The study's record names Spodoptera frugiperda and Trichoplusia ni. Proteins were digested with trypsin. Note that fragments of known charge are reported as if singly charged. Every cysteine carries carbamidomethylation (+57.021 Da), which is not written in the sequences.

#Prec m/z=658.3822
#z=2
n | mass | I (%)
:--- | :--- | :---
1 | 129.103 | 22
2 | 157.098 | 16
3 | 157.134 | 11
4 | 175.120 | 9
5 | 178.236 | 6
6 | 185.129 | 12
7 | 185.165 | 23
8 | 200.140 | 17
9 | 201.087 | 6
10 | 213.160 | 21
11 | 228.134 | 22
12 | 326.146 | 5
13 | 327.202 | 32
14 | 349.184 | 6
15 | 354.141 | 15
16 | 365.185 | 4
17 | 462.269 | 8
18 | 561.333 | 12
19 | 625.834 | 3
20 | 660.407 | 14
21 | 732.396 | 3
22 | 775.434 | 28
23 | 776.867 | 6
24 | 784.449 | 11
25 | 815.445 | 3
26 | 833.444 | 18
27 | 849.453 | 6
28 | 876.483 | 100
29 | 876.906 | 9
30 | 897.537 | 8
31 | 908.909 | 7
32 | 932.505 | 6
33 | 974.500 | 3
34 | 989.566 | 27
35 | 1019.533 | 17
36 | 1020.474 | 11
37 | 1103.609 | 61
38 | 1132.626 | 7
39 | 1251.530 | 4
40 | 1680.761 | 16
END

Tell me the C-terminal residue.
The residue is arginine (R).

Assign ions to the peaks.
175.120 [y1 +R]; 349.184 [y3 +SS]; 462.269 [y4 +I]; 561.333 [y5 +V]; 660.407 [y6 +V]; 775.434 [y7 +D]; 876.483 [y8 +T]; 989.566 [y9 +I]; 1103.609 [y10 +N]; 213.160 [b2 +VL]; 327.202 [b3 +N]; 185.165 [a2]; 200.140 [internal LN-CO]; 228.134 [internal LN]

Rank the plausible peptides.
{"VLNITDVVISSR": "secure"}

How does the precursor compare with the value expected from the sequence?
The error is -0.7 ppm, given a calculated m/z of 658.3826.

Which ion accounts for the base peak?
The ion y8 accounts for m/z 876.483: the last 8 residues (TDVVISSR), charge 1+.